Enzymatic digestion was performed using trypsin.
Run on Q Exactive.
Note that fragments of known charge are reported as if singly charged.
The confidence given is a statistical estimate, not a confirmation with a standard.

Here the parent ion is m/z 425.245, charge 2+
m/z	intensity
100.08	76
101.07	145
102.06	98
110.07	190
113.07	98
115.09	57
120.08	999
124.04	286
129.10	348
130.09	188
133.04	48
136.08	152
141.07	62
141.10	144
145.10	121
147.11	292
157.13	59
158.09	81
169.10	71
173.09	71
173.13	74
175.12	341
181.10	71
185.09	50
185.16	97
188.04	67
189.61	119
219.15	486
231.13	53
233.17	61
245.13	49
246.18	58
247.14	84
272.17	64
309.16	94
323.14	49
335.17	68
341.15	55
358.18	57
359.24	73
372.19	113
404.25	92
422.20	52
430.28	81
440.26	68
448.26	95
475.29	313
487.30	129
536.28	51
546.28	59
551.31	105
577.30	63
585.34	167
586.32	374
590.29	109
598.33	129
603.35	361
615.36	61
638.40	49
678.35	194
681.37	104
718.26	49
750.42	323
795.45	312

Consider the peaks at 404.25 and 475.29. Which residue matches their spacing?
A difference of 71.04 is observed; it matches alanine (A), residue mass 71.04.

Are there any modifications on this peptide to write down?
The answer is no.

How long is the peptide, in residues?
8 residues in total.

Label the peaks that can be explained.
147.11 y1 +K; 246.18 y2 +V; 404.25 y4 +GT; 475.29 y5 +A; 603.35 y6 +Q; 750.42 y7 +F; 247.14 b2 +VF; 129.10 y1-H2O; 130.09 y1-NH3; 585.34 y6-H2O; 586.32 y6-NH3; 358.18 b3-NH3; 219.15 a2; 101.07 immonium Q; 120.08 immonium F

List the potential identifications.
VFQAGTVK
Certainty: 99%

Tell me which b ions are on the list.
b2.

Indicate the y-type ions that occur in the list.
y1, y2, y4, y5, y6 and y7.